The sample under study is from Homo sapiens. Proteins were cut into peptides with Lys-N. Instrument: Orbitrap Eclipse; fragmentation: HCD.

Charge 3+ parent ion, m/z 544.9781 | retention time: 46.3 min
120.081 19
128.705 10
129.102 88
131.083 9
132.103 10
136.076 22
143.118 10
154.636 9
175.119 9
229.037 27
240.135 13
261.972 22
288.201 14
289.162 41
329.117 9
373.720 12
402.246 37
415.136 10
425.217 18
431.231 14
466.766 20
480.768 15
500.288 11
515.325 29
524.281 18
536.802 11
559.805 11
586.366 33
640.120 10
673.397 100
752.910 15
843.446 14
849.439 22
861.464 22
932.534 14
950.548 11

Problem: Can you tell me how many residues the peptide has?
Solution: Length: 16 residues.

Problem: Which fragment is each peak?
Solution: 175.119 y1 | 289.162 y3 | 402.246 y4 | 515.325 y5 | 586.366 y6 | 673.397 y7 | 752.910 y15++ | 861.464 b8 | 431.231 b8++ | 480.768 b9++ | 524.281 b10++ | 559.805 b11++ | 500.288 y11-H2O++ | 843.446 b8-H2O | 136.076 imm(Y)

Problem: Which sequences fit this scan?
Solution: KYRPASASVSALIGGR (0.99)